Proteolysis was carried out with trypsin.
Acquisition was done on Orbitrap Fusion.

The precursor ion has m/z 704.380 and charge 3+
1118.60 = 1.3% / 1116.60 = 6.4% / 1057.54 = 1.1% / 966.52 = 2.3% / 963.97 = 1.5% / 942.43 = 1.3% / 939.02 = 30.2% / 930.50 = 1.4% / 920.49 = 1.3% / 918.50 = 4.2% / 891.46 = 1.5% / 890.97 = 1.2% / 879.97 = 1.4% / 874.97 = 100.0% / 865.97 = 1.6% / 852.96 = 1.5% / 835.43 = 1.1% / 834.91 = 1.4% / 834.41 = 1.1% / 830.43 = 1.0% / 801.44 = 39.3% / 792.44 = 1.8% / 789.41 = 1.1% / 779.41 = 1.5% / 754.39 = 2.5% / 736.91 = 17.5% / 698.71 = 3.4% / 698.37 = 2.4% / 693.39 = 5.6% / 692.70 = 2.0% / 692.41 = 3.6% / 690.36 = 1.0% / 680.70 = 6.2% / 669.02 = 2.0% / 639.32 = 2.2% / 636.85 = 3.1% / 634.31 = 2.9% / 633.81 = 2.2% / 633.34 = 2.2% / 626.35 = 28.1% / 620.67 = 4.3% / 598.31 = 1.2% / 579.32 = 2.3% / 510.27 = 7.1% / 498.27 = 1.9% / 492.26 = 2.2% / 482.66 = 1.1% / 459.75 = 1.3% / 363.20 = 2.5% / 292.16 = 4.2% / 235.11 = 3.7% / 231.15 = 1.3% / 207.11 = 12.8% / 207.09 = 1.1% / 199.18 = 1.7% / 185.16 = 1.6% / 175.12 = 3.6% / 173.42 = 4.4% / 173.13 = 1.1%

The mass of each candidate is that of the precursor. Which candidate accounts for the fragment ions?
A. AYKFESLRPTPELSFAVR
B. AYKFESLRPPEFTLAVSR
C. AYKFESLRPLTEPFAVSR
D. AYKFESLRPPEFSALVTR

AYKFESLRPTPELSFAVR (A). Compare the matched b and y ions: 17 for A, 13 for B, 14 for C and 14 for D.

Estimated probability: 0.99
Ions assigned: 874.97 y15(2+) | 801.44 y14(2+) | 939.02 y16(2+) | 626.35 y16(3+) | 736.91 y13(2+) | 207.11 a2 | 510.27 b4 | 1116.60 y10 | 680.70 y17(3+) | 693.39 y12(2+) | 918.50 y8 | 292.16 internal-YK | 235.11 b2 | 692.41 y6 | 175.12 y1 | 698.71 precursor-NH3(3+) | 636.85 y11(2+) | 363.20 b3 | 698.37 precursor-H2O(3+) | 579.32 y5 | 639.32 b5 | 492.26 b4-H2O | 498.27 b8(2+) | 792.44 y14-H2O(2+) | 865.97 y15-H2O(2+) | 930.50 y16-NH3(2+) | 459.75 y8(2+)